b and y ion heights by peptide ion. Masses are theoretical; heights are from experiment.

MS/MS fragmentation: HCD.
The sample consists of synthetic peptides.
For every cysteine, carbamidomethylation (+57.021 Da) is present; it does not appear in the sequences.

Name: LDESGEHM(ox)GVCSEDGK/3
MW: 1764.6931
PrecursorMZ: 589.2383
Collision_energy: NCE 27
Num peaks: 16
147.113 2 y1
204.134 11 y2
229.118 30 b2
319.161 4 y3
348.137 2 y6++
358.161 5 b3
535.236 2 y5
536.224 3 b10++
568.229 7 y10++
661.261 12 y12++
695.266 10 y6
704.777 28 y13++
769.298 62 y14++
826.812 100 y15++
851.356 5 y8
998.392 3 y9

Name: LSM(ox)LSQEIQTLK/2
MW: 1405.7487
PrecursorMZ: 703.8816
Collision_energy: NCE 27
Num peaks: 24
147.113 14 y1
201.123 7 b2
260.197 10 y2
348.159 44 b3
361.245 23 y3
461.243 12 b4
473.764 1 y8++
489.303 24 y4
548.275 5 b5
602.387 19 y5
603.824 32 y10++
647.340 18 y11++
676.333 3 b6
731.430 24 y6
805.376 7 b7
859.488 34 y7
918.460 4 b8
946.520 100 y8
1046.519 3 b9
1059.604 54 y9
1147.566 2 b10
1206.640 7 y10
1260.650 1 b11
1293.672 4 y11

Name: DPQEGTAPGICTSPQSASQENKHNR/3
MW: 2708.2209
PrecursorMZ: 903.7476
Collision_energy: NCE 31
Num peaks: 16
213.087 8 b2
289.162 9 y2
341.146 19 b3
426.221 13 y3
470.188 10 b4
554.316 10 y4
698.340 14 y12++
872.395 13 y15++
1005.974 100 y18++
1012.492 12 y8
1041.493 19 y19++
1120.527 10 y21++
1170.561 10 y10
1185.049 11 y22++
1395.672 24 y12
1482.704 15 y13

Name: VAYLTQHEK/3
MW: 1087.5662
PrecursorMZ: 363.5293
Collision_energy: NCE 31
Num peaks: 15
147.113 7 y1
171.113 17 b2
207.111 100 y3++
271.140 1 y4++
276.155 11 y2
321.664 5 y5++
334.176 2 b3
378.206 10 y6++
413.214 56 y3
459.738 4 y7++
495.256 1 y8++
541.273 9 y4
642.321 63 y5
755.405 36 y6
918.468 2 y7

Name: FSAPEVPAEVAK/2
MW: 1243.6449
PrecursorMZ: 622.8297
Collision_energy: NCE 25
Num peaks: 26
147.113 1 y1
218.150 2 y2
235.108 5 b2
306.145 3 b3
307.679 1 y6++
317.218 1 y3
357.213 1 y7++
403.198 1 b4
421.735 1 y8++
446.261 1 y4
470.261 100 y9++
505.779 27 y10++
517.298 1 y5
532.240 1 b5
549.295 1 y11++
614.351 17 y6
631.309 1 b6
713.419 5 y7
728.361 1 b7
799.398 1 b8
842.462 3 y8
928.441 1 b9
939.515 25 y9
1010.552 3 y10
1027.510 1 b10
1097.584 2 y11

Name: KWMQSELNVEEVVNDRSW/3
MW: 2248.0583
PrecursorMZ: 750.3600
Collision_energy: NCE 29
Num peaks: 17
205.097 100 y1
292.129 22 y2
448.230 17 y3
558.779 15 b9++
563.257 41 y4
574.281 13 b4
623.300 13 b10++
661.313 11 b5
677.300 89 y5
737.356 10 b12++
776.369 72 y6
790.355 13 b6
875.437 30 y7
1004.480 36 y8
1017.482 37 b8
1116.551 22 b9
1133.522 18 y9

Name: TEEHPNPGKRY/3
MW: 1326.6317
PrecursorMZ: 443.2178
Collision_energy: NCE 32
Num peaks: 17
231.098 15 b2
249.103 25 b4++
310.679 15 y5++
338.182 3 y2
354.651 3 b6++
367.701 3 y6++
416.227 18 y7++
466.277 6 y3
484.757 21 y8++
497.199 6 b4
523.299 18 y4
549.278 10 y9++
613.799 17 y10++
620.352 77 y5
708.295 6 b6
734.394 14 y6
831.447 100 y7

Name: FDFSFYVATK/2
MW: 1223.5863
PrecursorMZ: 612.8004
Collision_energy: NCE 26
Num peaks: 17
147.113 5 y1
248.160 10 y2
263.103 94 b2
319.198 23 y3
364.703 1 y6++
410.171 11 b3
418.266 14 y4
481.753 12 y8++
497.203 6 b4
581.329 30 y5
728.398 52 y6
807.335 2 b6
815.430 78 y7
906.403 1 b7
962.498 100 y8
977.440 1 b8
1077.525 39 y9

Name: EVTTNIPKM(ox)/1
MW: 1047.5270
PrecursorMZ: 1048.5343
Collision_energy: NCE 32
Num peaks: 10
166.053 6 y1
229.118 5 b2
294.148 8 y2
330.166 7 b3
391.201 100 y3
431.214 3 b4
504.285 7 y4
545.257 17 b5
618.328 3 y5
658.341 24 b6